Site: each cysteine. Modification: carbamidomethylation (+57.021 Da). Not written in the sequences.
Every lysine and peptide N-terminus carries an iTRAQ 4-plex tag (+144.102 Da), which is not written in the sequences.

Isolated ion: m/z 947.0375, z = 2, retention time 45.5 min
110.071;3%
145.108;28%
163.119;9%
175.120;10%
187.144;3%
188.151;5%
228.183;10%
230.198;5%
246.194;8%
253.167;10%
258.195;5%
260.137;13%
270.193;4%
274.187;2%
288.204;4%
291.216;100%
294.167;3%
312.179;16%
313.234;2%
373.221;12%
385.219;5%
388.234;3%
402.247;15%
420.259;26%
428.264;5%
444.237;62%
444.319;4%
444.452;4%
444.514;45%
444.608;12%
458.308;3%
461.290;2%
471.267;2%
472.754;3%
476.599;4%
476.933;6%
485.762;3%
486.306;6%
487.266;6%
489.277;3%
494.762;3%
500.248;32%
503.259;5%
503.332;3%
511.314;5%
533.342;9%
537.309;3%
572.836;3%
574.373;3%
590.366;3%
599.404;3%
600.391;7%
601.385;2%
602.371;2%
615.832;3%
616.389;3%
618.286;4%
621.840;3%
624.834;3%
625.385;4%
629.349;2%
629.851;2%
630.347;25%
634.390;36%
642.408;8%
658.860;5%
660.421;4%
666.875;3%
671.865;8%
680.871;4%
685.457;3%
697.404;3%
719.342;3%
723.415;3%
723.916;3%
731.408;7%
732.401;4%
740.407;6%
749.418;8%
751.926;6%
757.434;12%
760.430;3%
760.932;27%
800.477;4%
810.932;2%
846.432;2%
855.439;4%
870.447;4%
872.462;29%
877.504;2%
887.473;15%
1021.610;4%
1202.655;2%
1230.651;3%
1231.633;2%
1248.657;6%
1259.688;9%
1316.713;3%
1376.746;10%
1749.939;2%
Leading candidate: LDLRDDKDTIEK
Probability: 99%
Chemical formula: C73[13C]9H141N20[15N]3O27
Theoretical neutral mass: 1892.0580 Da
Precursor mass error: +1.3 ppm
Matched intensity: 56%
Bonds covered: 11 of 11
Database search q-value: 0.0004
Precursor neutral mass: 1892.060 Da
Annotation: 291.216 = y1+, 634.390 = y4+, 500.248 = internal DLRD, 872.462 = b6+, 145.108 = cleaved tag, 760.932 = y10++, 420.259 = y2+, 630.347 = b8++, 402.247 = y2-H2O+, 373.221 = b2+, 757.434 = b5+, 533.342 = y3+, 1259.688 = b8+, 749.418 = y5+, 671.865 = b9-H2O++, 642.408 = b4+, 731.408 = y5-H2O+, 486.306 = b3+, 740.407 = b5-NH3+, 751.926 = y10-H2O++, 511.314 = y6++, 258.195 = b1+, 503.259 = internal DDK, 385.219 = internal DLR, 230.198 = a1+, 625.385 = b4-NH3+, 680.871 = b9++, 1021.610 = y6+, 618.286 = internal DDKD, 270.193 = internal LR, 732.401 = y5-H2O+ 13C, 855.439 = b6-NH3+, 388.234 = internal DK, 572.836 = b7++, 458.308 = a3+, 489.277 = internal KDT, 616.389 = y4-H2O+, 621.840 = b8-NH3++, 602.371 = internal KDTI, 471.267 = internal KDT-H2O, 274.187 = y1-NH3+

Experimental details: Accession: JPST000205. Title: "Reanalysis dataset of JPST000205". The sample analysed here came from Homo sapiens. Experimental condition: strain: HCT116; material: cells; health: colorectal cancer; itraq mix: metastatic clone (116, 117) vs non-metastatic parent clone (114, 115). Protein cleavage by trypsin. Instrument: LTQ Orbitrap Velos.